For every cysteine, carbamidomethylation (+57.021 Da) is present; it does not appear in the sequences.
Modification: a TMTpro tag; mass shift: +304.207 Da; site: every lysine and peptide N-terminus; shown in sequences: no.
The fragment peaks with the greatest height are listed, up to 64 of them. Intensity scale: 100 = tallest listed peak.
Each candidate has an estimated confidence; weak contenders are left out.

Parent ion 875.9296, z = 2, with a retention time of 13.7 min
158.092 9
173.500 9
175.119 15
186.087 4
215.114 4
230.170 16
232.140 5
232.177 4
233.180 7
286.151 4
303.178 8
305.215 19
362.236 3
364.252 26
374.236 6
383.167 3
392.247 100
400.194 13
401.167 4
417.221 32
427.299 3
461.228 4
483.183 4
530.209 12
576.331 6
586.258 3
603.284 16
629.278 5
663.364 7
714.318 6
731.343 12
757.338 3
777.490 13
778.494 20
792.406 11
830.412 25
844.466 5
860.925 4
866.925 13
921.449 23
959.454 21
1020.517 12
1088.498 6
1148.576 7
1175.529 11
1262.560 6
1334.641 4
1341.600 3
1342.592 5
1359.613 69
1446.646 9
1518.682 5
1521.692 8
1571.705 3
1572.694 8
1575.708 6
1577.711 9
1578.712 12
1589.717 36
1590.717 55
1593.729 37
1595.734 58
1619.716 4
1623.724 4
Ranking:
#1 SPSSEEVQGENAGR	very strong
Modified residues: only the fixed ones
Matched intensity: 60%
Backbone bonds with an ion: 12 of 13
Species: Rattus norvegicus
Neutral mass: 1749.845 Da
Order taken from the database: G9-E10
Peak assignments: y1 = 175.119 | y2 = 232.140 | y3 = 303.178 | y4 = 417.221 | y6 = 603.284 | y7 = 731.343 | y8 = 830.412 | y9 = 959.454 | y10 = 1088.498 | y11 = 1175.529 | y12 = 1262.560 | y13 = 1359.613 | b1 = 392.247 | b3 = 576.331 | b4 = 663.364 | b5 = 792.406 | b6 = 921.449 | b7 = 1020.517 | b8 = 1148.576 | b10 = 1334.641 | y1-NH3 = 158.092 | y2-NH3 = 215.114 | y3-NH3 = 286.151 | y4-NH3 = 400.194 | y6-NH3 = 586.258 | y7-NH3 = 714.318 | y13-H2O = 1341.600 | y13-NH3 = 1342.592 | a1 = 364.252 | precursor-H2O(2+) = 866.925 | QG internal = 186.087 | PSSE internal = 401.167 | PSSEE internal = 530.209 | PSSEEV internal = 629.278 | whole tag = 305.215

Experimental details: The specimen is from Rattus norvegicus. The sample: material: whole brain. Proteins were cut into peptides with trypsin. The fragmentation method was HCD, and the measurements were made on Orbitrap Fusion.